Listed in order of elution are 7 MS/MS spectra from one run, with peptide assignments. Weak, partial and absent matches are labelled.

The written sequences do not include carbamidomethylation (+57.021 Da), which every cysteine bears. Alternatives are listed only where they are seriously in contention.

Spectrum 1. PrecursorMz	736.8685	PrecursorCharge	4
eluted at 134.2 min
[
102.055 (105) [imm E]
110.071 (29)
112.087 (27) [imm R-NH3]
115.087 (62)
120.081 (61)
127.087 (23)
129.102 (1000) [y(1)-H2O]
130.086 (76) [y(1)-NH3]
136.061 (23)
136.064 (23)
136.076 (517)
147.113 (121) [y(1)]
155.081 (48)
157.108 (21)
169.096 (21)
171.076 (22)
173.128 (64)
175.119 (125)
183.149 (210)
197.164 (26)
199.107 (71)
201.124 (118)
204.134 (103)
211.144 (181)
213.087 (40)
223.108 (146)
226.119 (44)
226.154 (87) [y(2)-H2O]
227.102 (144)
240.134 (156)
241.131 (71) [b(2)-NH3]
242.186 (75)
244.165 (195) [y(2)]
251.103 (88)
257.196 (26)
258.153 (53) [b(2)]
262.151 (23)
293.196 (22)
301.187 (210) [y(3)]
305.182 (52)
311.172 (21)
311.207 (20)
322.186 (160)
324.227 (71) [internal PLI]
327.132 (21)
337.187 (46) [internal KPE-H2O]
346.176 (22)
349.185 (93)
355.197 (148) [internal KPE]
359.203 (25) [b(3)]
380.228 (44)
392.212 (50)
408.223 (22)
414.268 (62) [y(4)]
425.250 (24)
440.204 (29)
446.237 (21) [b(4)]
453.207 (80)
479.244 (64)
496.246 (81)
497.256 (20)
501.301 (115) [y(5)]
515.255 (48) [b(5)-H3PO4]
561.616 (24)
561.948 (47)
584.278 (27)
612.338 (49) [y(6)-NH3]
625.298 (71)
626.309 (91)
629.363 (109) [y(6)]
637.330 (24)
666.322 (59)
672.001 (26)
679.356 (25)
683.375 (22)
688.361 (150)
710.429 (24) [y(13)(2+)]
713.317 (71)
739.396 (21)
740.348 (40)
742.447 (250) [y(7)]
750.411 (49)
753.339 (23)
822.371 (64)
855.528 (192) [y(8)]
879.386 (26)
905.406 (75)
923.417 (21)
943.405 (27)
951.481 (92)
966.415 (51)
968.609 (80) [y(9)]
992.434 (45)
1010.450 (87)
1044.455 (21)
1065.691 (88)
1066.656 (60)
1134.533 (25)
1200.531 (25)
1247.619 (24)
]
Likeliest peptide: TRTSS(ph)S(ph)ETEEKKPEKPLILQSLGPK with an M+1 precursor
Chance of being right: 40%
Competing matches: TRTSS(ph)SET(ph)EEKKPEKPLILQSLGPK with an M+1 precursor (confidence 30%); TRTSSS(ph)ET(ph)EEKKPEKPLILQSLGPK with an M+1 precursor (confidence 10%); TRTS(ph)SS(ph)ETEEKKPEKPLILQSLGPK with an M+1 precursor (confidence 5%)
The site of the modification is ambiguous.
Protein: CD2-associated protein (CD2AP, Q9Y5K6)
Residues: 229-253

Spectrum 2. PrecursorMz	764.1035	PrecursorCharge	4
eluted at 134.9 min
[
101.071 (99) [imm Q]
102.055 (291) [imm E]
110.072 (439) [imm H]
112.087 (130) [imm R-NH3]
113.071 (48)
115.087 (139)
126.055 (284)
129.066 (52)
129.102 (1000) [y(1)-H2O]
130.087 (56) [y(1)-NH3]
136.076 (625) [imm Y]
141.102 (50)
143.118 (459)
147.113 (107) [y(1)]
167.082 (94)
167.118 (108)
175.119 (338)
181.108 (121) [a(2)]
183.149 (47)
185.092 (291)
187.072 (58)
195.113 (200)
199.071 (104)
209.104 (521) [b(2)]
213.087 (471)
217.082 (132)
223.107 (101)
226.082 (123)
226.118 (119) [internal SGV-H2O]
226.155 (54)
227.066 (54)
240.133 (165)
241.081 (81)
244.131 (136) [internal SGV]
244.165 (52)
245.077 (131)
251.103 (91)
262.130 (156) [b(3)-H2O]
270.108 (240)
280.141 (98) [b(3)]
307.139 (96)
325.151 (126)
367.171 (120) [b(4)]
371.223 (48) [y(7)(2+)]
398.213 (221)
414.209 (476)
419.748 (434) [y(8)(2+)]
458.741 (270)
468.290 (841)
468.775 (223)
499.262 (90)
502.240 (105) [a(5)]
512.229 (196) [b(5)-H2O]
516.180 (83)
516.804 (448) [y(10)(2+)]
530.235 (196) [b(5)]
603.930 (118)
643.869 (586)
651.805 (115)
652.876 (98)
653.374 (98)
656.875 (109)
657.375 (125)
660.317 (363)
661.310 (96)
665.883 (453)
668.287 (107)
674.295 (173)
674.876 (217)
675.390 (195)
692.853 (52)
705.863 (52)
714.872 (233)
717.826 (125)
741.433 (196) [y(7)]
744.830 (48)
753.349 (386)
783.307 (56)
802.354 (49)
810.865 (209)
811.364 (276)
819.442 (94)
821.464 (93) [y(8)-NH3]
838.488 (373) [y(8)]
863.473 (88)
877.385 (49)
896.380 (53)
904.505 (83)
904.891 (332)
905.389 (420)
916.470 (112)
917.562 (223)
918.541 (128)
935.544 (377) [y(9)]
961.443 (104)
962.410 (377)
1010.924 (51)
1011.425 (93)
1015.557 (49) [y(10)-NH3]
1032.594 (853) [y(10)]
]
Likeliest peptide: HAASYS(ph)SDSENQGSYSGVIPPPPGRGQVK with an M+1 precursor
Chance of being right: 35%
Competing matches: HAASYSS(ph)DSENQGSYSGVIPPPPGRGQVK with an M+1 precursor (confidence 25%); HAASYSSDS(ph)ENQGSYSGVIPPPPGRGQVK with an M+1 precursor (confidence 15%); HAASYSSDSENQGSY(ph)SGVIPPPPGRGQVK with an M+1 precursor (confidence 15%)
The site of the modification is ambiguous.
Protein: RalBP1-associated Eps domain-containing protein 1 (REPS1, Q96D71)
Residues: 112-140

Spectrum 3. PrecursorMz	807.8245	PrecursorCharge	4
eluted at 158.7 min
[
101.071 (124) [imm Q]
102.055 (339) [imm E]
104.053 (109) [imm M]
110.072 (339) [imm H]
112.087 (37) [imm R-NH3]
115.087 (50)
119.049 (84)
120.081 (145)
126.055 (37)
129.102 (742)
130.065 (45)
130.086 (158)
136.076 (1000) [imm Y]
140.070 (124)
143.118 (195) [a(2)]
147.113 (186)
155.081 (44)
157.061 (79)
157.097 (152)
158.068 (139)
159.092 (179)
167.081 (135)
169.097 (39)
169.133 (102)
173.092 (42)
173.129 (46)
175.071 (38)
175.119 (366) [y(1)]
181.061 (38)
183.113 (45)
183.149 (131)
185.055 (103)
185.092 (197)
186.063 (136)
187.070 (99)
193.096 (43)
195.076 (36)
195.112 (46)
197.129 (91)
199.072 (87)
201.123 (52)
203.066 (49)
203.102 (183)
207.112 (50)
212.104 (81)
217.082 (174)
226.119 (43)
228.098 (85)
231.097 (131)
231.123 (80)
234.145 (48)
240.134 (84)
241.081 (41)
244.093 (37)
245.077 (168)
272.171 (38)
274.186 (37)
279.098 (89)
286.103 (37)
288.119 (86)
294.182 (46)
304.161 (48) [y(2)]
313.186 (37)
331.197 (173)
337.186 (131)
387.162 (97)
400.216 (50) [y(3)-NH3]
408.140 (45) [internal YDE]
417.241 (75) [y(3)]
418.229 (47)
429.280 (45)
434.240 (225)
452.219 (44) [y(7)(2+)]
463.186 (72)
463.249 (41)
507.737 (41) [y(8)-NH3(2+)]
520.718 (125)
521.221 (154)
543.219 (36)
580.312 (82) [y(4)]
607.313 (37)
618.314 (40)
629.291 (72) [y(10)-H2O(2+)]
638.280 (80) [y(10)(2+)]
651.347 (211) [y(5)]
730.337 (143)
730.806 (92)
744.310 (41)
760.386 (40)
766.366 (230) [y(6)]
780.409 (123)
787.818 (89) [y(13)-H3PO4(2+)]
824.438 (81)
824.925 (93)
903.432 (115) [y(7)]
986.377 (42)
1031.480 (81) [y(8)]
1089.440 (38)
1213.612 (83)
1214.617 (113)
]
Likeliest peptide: GLKEGMNPSYDEYADS(ph)DEDQHDAYLER with an M+1 precursor
Chance of being right: 55%
Competing matches: GLKEGMNPS(ph)YDEYADSDEDQHDAYLER with an M+1 precursor (confidence 10%); GLKEGMNPSY(ph)DEYADSDEDQHDAYLER with an M+1 precursor (confidence 10%); GLKEGMNPSYDEY(ph)ADSDEDQHDAYLER with an M+1 precursor (confidence 5%)
The site of the modification is ambiguous.
Protein: FACT complex subunit SSRP1 (SSRP1, Q08945)
Residues: 429-455

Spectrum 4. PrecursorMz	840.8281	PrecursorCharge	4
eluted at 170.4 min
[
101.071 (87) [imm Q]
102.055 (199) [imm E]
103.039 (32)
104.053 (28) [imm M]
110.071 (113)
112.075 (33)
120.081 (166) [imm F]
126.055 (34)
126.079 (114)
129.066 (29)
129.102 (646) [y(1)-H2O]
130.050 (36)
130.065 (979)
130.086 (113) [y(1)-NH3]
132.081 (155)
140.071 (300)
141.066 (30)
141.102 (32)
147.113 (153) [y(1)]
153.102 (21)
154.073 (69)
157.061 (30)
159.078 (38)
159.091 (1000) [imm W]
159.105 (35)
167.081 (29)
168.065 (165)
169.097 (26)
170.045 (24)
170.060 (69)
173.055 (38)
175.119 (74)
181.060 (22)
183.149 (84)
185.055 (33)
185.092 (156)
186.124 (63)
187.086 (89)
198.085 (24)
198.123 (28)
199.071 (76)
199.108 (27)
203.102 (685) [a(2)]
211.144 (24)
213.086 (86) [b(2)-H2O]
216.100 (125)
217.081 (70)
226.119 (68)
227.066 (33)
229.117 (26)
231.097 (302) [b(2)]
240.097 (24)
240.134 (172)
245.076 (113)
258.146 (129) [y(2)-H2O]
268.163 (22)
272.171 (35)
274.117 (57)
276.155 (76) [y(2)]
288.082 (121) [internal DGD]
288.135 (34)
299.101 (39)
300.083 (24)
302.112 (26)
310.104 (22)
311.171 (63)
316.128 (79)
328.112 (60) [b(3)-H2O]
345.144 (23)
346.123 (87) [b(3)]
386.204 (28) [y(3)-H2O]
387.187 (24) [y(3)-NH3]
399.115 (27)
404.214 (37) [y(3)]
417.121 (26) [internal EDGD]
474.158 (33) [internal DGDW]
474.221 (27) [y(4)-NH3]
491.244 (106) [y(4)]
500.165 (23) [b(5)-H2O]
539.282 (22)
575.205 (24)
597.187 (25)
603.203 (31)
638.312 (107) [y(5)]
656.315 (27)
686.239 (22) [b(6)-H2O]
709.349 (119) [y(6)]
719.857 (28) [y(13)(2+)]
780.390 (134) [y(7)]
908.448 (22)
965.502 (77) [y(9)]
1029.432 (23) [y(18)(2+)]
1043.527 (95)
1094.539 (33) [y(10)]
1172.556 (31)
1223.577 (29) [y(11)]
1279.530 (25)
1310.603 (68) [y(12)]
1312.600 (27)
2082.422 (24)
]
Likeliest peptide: TEDGDWEWS(ph)DDEMDEKSEEGKAAFSQEK with an M+2 precursor
Chance of being right: 98%
Modifications: phosphorylation on S9
Molecular formula: C137H197N34O61PS
Protein: STE20/SPS1-related proline-alanine-rich protein kinase (STK39, Q9UEW8)
Residues: 377-404

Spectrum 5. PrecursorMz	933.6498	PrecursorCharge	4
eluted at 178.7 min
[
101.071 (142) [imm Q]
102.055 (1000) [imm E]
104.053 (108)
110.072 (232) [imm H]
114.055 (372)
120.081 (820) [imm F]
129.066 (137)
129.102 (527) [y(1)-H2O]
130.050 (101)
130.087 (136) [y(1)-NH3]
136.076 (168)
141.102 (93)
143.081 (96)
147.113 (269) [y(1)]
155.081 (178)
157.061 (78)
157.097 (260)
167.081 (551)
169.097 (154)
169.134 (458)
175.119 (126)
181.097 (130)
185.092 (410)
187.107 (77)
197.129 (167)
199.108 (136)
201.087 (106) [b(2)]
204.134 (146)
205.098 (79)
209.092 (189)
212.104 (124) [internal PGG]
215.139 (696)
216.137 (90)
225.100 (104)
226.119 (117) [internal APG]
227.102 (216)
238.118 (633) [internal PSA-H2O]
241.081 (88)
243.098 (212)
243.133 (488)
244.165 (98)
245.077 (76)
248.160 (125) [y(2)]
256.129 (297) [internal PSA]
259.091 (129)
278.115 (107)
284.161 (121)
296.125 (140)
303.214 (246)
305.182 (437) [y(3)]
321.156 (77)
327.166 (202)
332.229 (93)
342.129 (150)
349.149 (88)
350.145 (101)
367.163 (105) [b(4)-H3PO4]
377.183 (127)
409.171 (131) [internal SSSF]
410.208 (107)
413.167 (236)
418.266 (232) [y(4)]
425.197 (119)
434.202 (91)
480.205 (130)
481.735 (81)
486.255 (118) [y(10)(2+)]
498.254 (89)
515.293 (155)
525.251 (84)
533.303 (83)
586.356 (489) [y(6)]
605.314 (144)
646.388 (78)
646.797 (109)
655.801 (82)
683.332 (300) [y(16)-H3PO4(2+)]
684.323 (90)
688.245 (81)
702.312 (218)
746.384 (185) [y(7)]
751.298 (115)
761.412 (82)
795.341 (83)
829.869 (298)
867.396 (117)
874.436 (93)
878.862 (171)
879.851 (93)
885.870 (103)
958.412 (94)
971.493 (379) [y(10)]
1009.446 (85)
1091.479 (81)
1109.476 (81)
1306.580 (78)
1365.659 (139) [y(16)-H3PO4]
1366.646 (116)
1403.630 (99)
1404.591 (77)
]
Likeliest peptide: AEPS(ph)AATQSHSISSSSFGAEPSAPGGGGS(ph)PGACPALGTK with an M+1 precursor
Chance of being right: 20%
Competing matches: AEPSAAT(ph)QSHSISSSSFGAEPSAPGGGGS(ph)PGACPALGTK with an M+1 precursor (confidence 20%); AEPSAATQSHS(ph)ISSSSFGAEPSAPGGGGS(ph)PGACPALGTK with an M+1 precursor (confidence 10%); AEPSAATQS(ph)HSISSSSFGAEPSAPGGGGS(ph)PGACPALGTK with an M+1 precursor (confidence 10%)
The site of the modification is ambiguous.

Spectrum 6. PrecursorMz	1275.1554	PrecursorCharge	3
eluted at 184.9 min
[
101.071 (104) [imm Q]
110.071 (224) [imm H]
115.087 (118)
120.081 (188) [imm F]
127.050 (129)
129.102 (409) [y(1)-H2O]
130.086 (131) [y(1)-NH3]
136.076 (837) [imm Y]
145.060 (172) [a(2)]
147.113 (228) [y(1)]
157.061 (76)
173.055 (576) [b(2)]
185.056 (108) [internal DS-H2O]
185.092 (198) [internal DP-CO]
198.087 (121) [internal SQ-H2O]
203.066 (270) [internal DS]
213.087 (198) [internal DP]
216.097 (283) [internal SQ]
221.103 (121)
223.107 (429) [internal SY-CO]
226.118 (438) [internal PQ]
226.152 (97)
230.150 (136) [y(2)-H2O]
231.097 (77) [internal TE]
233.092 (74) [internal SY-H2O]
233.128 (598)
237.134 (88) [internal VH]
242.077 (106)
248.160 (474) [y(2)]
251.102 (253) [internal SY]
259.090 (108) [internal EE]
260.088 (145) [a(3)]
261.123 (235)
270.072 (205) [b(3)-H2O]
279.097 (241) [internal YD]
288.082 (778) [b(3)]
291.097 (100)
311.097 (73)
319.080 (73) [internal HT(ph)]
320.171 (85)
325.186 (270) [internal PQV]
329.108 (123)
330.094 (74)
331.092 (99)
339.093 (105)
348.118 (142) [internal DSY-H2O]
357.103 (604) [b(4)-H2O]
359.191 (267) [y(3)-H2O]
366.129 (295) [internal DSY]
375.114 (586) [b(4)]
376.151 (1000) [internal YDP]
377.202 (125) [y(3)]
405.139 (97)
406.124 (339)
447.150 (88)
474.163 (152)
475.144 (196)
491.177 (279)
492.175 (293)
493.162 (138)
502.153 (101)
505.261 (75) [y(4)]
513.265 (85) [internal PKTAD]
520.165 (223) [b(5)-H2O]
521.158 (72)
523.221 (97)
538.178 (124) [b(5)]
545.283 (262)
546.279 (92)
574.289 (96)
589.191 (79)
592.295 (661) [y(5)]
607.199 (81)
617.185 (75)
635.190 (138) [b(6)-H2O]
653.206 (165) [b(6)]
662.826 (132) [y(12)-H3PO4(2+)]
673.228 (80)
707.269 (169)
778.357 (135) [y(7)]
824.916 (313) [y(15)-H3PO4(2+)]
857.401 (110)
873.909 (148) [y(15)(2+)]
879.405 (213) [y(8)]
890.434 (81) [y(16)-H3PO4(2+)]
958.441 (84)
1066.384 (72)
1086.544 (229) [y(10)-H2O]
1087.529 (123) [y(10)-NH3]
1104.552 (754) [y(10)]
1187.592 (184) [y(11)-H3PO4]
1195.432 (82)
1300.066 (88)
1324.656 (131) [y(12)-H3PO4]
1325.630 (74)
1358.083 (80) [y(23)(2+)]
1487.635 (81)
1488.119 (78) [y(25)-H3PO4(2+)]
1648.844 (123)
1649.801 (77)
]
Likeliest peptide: DGDSYDPY(ph)DFSDTEEEMPQVHT(ph)PKTADSQETK with an M+1 precursor
Chance of being right: 55%
Competing matches: DGDSYDPYDFS(ph)DTEEEMPQVHT(ph)PKTADSQETK with an M+1 precursor (confidence 30%); DGDSYDPYDFSDT(ph)EEEMPQVHT(ph)PKTADSQETK with an M+1 precursor (confidence 10%)
The site of the modification is ambiguous.
Protein: DNA replication licensing factor MCM3 (MCM3, P25205)
Residues: 701-732

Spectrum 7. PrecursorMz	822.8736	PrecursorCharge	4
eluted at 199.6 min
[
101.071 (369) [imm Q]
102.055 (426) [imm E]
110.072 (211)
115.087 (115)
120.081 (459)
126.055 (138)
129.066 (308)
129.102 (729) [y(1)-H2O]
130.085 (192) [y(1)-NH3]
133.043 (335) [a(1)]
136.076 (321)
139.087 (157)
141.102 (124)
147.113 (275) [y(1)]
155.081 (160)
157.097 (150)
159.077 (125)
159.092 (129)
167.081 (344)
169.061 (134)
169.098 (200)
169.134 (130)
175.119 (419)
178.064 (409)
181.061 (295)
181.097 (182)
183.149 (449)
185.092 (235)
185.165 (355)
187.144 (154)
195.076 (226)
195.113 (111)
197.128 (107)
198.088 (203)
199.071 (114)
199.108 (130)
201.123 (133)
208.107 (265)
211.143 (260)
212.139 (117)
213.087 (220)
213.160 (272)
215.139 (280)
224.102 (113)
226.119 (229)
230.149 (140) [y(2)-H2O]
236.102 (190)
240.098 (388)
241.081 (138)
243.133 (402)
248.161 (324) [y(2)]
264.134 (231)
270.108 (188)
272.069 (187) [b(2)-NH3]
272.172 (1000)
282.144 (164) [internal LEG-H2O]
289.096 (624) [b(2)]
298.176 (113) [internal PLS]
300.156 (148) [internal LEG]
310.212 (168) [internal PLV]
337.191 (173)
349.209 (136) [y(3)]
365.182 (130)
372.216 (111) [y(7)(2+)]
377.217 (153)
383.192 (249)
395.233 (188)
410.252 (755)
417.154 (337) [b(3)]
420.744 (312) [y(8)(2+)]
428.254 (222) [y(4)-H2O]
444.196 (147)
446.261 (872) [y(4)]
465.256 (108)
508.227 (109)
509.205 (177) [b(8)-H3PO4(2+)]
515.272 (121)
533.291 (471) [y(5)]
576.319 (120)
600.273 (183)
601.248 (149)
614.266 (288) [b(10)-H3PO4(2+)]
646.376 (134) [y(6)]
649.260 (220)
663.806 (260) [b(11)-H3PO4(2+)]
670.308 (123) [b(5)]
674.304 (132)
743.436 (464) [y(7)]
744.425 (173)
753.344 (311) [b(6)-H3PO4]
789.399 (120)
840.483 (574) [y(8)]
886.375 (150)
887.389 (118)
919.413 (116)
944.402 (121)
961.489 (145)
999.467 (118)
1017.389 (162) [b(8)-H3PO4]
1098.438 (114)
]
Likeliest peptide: CQQPRT(ph)PS(ph)PLVLEGTIEQSS(ph)PPLSPTTK
Chance of being right: 55%
Competing matches: CQQPRT(ph)PS(ph)PLVLEGTIEQS(ph)SPPLSPTTK (confidence 25%); CQQPRT(ph)PS(ph)PLVLEGT(ph)IEQSSPPLSPTTK (confidence 15%)
The site of the modification is ambiguous.
Protein: Lymphocyte-specific protein 1 (LSP1, P33241)
Residues: 170-197

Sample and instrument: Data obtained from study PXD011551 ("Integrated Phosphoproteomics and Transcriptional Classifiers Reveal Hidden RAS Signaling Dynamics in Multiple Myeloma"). organism=Homo sapiens. Peptides were generated by digestion with trypsin. Recorded with HCD fragmentation (instrument: Q Exactive Plus).